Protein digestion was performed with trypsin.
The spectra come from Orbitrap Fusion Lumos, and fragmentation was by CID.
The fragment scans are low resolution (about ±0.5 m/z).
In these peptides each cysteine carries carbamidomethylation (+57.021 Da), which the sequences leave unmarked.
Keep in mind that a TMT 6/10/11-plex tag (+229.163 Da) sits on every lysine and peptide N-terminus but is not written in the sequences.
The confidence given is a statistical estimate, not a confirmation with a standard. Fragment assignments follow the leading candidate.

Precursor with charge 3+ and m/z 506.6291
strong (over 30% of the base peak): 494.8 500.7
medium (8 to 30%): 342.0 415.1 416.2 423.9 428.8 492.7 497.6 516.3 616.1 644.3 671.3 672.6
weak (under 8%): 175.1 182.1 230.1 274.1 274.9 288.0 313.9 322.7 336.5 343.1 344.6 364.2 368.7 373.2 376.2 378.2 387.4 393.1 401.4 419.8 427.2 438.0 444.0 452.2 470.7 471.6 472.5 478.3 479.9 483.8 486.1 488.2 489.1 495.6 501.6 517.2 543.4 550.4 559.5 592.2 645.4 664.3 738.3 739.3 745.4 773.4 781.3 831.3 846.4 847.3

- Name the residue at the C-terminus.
  Arginine, i.e. R.

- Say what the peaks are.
  175.1 -> y1+ | 401.4 -> y3+ | 516.3 -> y4+ | 644.3 -> y5+ | 322.7 -> y5++ | 745.4 -> y6+ | 373.2 -> y6++ | 846.4 -> y7+ | 423.9 -> y7++ | 543.4 -> b3+ | 773.4 -> b5+ | 616.1 -> b9++ | 428.8 -> b6-H2O++ | 492.7 -> b7-H2O++ | 415.1 -> y7-H2O++ or y7-NH3++ | 672.6 -> b10++ or b4+ | 500.7 -> prec-H2O+++ | 517.2 -> y4+ M+1 | 645.4 -> y5+ M+1

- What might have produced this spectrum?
  LTVETTQDILR
Confidence in the match: 0.99

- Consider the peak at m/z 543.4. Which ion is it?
  For m/z 543.4, the assignment is b3+: the first 3 residues (LTV), charge 1+.

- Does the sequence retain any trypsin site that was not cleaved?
  None were missed.

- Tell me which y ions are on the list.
  y1, y3, y4, y5, y6 and y7.